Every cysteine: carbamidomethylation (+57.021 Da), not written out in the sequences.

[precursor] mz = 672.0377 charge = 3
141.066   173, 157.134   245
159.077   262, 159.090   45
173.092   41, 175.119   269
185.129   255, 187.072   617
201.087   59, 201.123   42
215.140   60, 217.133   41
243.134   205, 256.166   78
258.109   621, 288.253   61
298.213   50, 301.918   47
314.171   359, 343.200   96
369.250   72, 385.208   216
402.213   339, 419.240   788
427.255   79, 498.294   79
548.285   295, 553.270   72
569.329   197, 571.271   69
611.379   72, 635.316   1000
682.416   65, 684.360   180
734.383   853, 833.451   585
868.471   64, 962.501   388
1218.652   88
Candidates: {"GEAIEAILAALEVVSEPFR": "confident, 99%"}
PTMs: none | Elemental formula: C91H148N22O29 | Matched intensity: 89% | Bond coverage: 12 of 18 | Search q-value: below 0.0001 | Protein match: 26S proteasome non-ATPase regulatory subunit 2 (Psmd2, Q8VDM4) | Location: 570-588 | Protein's organism: Mus musculus
Interpreted peaks: 175.119 = y1+; 419.240 = y3+; 548.285 = y4+; 635.316 = y5+; 734.383 = y6+; 833.451 = y7+; 962.501 = y8+; 187.072 = b2+; 258.109 = b3+; 571.271 = b6+; 684.360 = b7+; 868.471 = b9+; 402.213 = y3-NH3+; 553.270 = b6-H2O+; 159.077 = a2+; 157.134 = internal-AI-CO; 173.092 = internal-EA-CO; 185.129 = internal-AI; 201.087 = internal-EA; 215.140 = internal-IE-CO; 243.134 = internal-IE; 256.166 = internal-LAA; 298.213 = internal-AIL; 314.171 = internal-EAI; 369.250 = internal-AILA; 385.208 = internal-AIEA; 427.255 = internal-IEAI

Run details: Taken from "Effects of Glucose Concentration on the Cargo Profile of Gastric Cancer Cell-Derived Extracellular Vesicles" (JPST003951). The biological material was derived from Mus musculus. Sample conditions: strain: GAN-KP gastric cancer cells; material: extracellular vesicles from conditioned medium. The digestion used trypsin. Acquired on Q Exactive.